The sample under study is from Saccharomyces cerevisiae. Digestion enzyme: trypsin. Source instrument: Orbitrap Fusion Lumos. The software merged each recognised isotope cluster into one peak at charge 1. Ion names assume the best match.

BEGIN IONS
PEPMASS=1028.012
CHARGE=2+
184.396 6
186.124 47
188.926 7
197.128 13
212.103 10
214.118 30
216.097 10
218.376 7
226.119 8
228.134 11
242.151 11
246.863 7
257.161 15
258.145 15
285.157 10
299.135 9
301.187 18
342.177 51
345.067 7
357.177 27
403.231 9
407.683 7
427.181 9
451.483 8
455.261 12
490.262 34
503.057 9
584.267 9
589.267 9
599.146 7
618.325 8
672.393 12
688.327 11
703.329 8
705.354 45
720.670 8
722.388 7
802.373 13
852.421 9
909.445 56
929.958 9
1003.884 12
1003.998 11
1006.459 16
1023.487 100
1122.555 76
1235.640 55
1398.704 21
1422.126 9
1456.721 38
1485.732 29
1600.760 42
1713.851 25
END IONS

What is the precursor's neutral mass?
2054.009 Da, the result of (m/z minus 1.00728) times 2.

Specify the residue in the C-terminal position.
Lysine, i.e. K.

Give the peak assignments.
{"y3": 403.231, "y4": 490.262, "y5": 618.325, "y6": 705.354, "y7": 852.421, "y8": 909.445, "y9": 1023.487, "y10": 1122.555, "y11": 1235.640, "y12": 1398.704, "y13": 1485.732, "y14": 1600.760, "y15": 1713.851, "b2": 214.118, "b3": 342.177, "b4": 455.261, "y2-H2O": 257.161, "y2-NH3": 258.145, "y6-NH3": 688.327, "y9-NH3": 1006.459, "b7-H2O": 802.373, "a2": 186.124, "internal SQ": 216.097, "internal VQ": 228.134, "internal QL": 242.151, "internal QLD": 357.177}

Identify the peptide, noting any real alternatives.
NVQLDSYLVNGFSQSQQK
Conf.: 0.99

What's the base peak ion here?
The peak at m/z 1023.487 is assigned to y9, which represents the last 9 residues (NGFSQSQQK), charge 1+.

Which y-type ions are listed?
y3, y4, y5, y6, y7, y8, y9, y10, y11, y12, y13, y14 and y15.

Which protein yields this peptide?
Mediator of RNA polymerase II transcription subunit 2 (MED2, Q12124), residues 54 to 71.